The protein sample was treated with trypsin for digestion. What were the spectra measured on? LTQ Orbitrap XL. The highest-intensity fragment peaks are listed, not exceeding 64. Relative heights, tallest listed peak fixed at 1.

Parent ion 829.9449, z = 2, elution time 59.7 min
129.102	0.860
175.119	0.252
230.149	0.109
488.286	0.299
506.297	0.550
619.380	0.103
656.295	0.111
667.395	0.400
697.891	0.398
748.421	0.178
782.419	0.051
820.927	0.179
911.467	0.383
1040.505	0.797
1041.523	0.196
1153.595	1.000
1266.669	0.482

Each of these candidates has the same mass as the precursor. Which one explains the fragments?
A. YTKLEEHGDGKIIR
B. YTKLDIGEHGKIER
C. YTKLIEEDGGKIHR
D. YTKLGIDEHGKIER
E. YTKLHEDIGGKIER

Answer: C (YTKLIEEDGGKIHR).

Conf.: very strong
Fragment ions:
mz,ion
1153.60,y10
1040.51,y9
506.30,b4
1266.67,y11
667.40,y6
697.89,y12^2
911.47,y8
488.29,b4-H2O
175.12,y1
748.42,b6
230.15,int(TK)
619.38,b5
782.42,y7